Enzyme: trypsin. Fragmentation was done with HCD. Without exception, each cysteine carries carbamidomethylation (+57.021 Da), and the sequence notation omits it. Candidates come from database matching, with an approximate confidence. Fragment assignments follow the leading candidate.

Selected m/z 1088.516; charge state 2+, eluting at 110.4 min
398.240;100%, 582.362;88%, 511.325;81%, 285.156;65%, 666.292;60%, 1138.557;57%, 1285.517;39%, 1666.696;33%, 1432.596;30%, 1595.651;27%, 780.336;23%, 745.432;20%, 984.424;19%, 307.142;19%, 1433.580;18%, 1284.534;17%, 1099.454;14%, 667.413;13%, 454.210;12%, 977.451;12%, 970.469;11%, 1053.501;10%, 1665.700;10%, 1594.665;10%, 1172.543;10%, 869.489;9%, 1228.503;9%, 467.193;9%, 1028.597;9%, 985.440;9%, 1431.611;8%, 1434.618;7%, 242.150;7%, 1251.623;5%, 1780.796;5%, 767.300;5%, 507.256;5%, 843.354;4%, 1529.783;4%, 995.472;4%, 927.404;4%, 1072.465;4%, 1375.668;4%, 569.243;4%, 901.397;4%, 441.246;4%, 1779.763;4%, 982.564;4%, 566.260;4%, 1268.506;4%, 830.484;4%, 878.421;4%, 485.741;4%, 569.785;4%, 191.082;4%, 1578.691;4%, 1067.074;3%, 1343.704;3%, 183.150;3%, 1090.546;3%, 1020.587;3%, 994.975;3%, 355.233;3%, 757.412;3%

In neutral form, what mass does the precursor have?
Subtract 1.00728 from the m/z and multiply the result by 2: 2175.017 Da.

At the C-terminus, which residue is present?
K, lysine.

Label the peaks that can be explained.
307.142,y2
454.210,y3
569.243,y4
666.292,y5
780.336,y6
927.404,y7
984.424,y8
1284.534,y11
1431.611,y12
1594.665,y13
1665.700,y14
285.156,b2
398.240,b3
511.325,b4
582.362,b5
745.432,b6
242.150,internal QL
355.233,internal QLL

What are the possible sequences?
1. [Carbamyl]-IQLLAYFGENGFNPDFCK (99%)

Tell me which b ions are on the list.
b2, b3, b4, b5 and b6.

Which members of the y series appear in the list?
y2, y3, y4, y5, y6, y7, y8, y11, y12, y13 and y14.

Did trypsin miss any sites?
There are none.